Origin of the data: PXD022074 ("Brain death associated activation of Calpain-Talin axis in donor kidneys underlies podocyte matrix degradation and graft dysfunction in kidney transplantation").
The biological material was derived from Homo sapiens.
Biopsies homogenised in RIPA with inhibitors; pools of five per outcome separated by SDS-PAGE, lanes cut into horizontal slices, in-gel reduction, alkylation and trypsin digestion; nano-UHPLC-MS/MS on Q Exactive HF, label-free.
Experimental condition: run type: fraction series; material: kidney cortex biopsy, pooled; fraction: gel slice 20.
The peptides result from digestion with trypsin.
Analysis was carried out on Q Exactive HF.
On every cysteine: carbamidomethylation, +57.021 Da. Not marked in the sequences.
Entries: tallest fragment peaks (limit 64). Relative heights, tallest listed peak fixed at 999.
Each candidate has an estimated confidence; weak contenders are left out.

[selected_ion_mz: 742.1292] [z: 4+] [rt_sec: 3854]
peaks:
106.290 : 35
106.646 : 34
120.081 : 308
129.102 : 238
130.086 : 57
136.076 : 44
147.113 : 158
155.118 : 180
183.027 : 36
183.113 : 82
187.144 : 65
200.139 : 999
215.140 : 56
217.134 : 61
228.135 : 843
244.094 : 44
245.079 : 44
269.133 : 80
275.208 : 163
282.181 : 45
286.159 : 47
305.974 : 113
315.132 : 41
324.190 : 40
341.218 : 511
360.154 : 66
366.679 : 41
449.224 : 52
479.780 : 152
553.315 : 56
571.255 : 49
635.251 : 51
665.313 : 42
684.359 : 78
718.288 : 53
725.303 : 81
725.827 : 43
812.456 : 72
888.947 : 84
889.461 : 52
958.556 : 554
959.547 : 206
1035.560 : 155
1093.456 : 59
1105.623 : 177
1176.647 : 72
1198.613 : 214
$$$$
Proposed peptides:
  NLIPFDQM(+15.99)TIEDLNEAFPETKLDKK: 90%
Mods: oxidation on M8; Calculated monoisotopic mass: 2964.4790 Da; Cleavages seen: 8 of 24; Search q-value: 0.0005; Source protein: ATP synthase peripheral stalk subunit d, mitochondrial (ATP5PD, O75947); Observed mass: 2964.488 Da; Residues whose order the peaks leave open: N1-L2, P4-I10, E11-E15, P18-D23
Explained peaks: y1 = 147.113 | y2 = 275.208 | y8 = 958.556 | y8 2+ = 479.780 | y9 = 1105.623 | y9 2+ = 553.315 | y10 = 1176.647 | y15 2+ = 888.947 | b2 = 228.135 | b3 = 341.218 | y1-H2O = 129.102 | y1-NH3 = 130.086 | b3-NH3 = 324.190 | a2 = 200.139 | int(TI-CO) = 187.144 | int(TI) = 215.140 | int(DQ) = 244.094 | int(ED) = 245.079 | int(NEA) = 315.132 | int(PFD) = 360.154 | int(PFDQM(+15.99)) = 635.251 | int(PETKLD) = 684.359 | imm(F) = 120.081